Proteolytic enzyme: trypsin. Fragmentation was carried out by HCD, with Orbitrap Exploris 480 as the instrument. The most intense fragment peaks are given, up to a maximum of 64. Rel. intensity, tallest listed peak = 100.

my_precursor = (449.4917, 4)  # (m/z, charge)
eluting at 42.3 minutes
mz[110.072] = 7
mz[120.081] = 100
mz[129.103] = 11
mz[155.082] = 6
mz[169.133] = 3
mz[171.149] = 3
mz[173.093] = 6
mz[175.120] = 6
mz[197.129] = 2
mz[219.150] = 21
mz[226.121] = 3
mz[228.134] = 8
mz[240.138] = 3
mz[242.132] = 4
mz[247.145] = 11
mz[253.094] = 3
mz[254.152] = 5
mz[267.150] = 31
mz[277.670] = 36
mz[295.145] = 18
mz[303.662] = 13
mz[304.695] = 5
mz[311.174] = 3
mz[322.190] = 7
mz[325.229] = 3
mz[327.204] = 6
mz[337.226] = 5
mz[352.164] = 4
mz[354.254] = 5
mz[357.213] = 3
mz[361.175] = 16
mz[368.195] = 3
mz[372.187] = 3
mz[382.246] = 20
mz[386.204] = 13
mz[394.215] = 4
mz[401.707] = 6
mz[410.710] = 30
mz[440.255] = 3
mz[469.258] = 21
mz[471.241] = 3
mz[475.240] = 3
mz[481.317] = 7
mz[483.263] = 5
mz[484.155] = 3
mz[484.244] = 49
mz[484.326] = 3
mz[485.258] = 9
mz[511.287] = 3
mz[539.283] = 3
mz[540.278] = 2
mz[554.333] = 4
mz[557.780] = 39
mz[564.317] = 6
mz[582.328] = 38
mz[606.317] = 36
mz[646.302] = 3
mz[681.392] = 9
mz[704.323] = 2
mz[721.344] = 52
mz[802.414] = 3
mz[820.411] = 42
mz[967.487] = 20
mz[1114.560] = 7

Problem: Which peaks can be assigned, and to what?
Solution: y1 +R (175.120); y2 +F (322.190); y3 +F (469.258); y4 +H (606.317); y4²⁺ (303.662); y5 +D (721.344); y5²⁺ (361.175); y6 +V (820.411); y6²⁺ (410.710); y7 +F (967.487); y7²⁺ (484.244); y8 +F (1114.560); y8²⁺ (557.780); y8³⁺ (372.187); b4 (386.204); b5 +P (483.263); b5²⁺ (242.132); b6 +V (582.328); b7 +V (681.392); y4-NH3²⁺ (295.145); y5-NH3 (704.323); y6-H2O (802.414); y6-H2O²⁺ (401.707); y7-H2O²⁺ (475.240); b3-H2O (311.174); b4-H2O (368.195); b6-H2O (564.317); a2 (173.093); a6 (554.333); GP internal (155.082); PV-CO internal (169.133); PV internal (197.129); VF-CO internal (219.150); VF internal (247.145); DH internal (253.094); GPV internal (254.152); VDH internal (352.164); KGPV internal (382.246); VFF internal (394.215); imm(H) (110.072); imm(F) (120.081)

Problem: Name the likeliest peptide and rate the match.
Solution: AEKGPVVFFVDHFFR
Assignment confidence: 0.99
Not ruled out: none

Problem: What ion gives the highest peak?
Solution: The peak at m/z 120.081 is assigned to imm(F), which represents the immonium ion of phenylalanine.

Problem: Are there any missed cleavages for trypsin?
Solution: 1 missed: after K3.